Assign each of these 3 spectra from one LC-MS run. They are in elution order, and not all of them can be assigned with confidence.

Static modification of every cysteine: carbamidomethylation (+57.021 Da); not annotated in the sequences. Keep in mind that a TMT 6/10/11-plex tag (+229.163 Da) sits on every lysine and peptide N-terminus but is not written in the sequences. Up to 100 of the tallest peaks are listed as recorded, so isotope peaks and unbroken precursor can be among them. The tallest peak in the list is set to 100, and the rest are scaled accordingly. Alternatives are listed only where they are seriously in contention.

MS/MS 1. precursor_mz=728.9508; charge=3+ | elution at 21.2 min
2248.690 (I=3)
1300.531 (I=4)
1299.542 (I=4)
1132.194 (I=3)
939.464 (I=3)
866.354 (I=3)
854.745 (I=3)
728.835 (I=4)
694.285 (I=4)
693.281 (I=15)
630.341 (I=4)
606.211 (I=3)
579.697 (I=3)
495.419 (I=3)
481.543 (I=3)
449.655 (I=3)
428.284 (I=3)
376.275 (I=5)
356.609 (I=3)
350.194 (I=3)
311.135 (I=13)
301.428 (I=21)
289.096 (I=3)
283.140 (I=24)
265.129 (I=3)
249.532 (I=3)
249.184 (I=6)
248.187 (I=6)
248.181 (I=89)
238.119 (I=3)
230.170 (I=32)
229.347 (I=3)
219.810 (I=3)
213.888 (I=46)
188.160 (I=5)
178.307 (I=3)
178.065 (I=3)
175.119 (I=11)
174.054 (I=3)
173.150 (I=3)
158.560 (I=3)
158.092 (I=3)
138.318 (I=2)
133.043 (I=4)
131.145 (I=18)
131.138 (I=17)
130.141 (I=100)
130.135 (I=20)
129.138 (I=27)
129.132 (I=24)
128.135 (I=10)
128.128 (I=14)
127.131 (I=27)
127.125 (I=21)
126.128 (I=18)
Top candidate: unknown

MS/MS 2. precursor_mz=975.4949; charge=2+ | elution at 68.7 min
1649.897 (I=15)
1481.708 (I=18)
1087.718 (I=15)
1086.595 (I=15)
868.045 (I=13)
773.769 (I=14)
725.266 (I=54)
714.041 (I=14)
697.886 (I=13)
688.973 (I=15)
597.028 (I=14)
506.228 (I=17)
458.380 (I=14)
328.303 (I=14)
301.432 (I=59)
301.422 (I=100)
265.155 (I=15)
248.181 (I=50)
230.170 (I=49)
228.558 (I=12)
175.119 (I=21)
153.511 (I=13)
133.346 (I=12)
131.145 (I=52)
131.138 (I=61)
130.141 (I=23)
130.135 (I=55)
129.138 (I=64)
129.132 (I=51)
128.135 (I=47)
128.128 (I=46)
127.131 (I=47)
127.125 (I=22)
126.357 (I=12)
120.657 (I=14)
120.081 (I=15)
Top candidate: unassigned

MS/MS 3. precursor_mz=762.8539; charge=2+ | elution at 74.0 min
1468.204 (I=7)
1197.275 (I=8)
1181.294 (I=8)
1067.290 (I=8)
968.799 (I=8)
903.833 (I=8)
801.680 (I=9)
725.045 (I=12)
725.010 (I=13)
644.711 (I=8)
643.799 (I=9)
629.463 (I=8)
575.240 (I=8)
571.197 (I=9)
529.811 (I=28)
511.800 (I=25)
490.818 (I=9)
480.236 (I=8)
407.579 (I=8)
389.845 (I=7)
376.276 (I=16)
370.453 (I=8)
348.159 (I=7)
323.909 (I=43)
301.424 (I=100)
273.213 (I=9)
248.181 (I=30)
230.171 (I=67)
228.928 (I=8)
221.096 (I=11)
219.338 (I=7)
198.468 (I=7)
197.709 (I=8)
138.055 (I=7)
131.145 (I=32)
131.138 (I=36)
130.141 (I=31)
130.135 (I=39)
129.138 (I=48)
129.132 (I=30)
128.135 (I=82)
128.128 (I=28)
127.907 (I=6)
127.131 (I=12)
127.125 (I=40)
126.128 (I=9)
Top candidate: no reliable match

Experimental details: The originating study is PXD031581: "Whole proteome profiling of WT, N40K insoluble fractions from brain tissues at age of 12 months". The sample material stems from Mus musculus. Insoluble proteome of hippocampus from 12-month-old wild-type and N40K transgenic mice (splicing-related Alzheimer's disease model) was profiled to find protein changes in insoluble fractions. Samples were TMT-multiplexed and fractionated by basic pH reverse-phase chromatography before LC-MS/MS. Experimental condition: run type: fraction series; material: hippocampus; time: 12 months of age; extract: RIPA-insoluble fraction (8 M urea, 2% SDS); tmt mix: wild type and N40K transgenic; fraction: 36. Protease: trypsin. Acquisition details: instrument Q Exactive HF, fragmentation HCD.